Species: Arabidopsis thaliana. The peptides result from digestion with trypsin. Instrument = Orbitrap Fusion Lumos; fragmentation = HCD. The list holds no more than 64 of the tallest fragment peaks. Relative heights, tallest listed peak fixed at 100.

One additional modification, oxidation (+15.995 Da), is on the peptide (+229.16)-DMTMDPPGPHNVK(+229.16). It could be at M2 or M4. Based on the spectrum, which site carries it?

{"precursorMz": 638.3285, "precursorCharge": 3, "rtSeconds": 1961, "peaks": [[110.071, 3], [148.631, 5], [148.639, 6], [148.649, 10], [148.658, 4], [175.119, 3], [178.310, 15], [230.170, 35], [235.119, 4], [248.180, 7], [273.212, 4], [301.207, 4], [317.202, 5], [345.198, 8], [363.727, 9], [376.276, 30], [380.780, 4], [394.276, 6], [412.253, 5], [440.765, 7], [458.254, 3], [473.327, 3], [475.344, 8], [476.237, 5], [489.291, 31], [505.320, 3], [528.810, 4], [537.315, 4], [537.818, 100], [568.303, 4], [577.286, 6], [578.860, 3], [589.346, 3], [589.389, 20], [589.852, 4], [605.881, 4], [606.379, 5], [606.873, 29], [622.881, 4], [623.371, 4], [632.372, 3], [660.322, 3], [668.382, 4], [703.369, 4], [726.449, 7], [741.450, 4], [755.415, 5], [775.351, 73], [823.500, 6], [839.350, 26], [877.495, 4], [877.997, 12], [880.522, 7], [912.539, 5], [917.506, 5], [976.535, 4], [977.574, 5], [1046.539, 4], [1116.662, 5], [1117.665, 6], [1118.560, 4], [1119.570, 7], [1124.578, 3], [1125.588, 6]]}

The modification lies on M4, hence (+229.16)-DMTM(+15.99)DPPGPHNVK(+229.16). Fits M4, not M2: b2 at 476.237 and b3 at 577.286.

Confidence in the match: near certain
Assigned peaks: 537.818 [y8²⁺] | 775.351 [b5-CH4SO] | 230.170 [intact tag] | 489.291 [y7²⁺] | 376.276 [y1] | 839.350 [b5] | 589.389 [y3] | 363.727 [y4²⁺] | 475.344 [y2] | 345.198 [b1] | 726.449 [y4] | 880.522 [y6] | 440.765 [y6²⁺] | 577.286 [b3] | 823.500 [y5] | 412.253 [y5²⁺] | 476.237 [b2] | 317.202 [a1] | 977.574 [y7] | 235.119 [PH internal] | 110.071 [imm. H] | 660.322 [b4-CH4SO]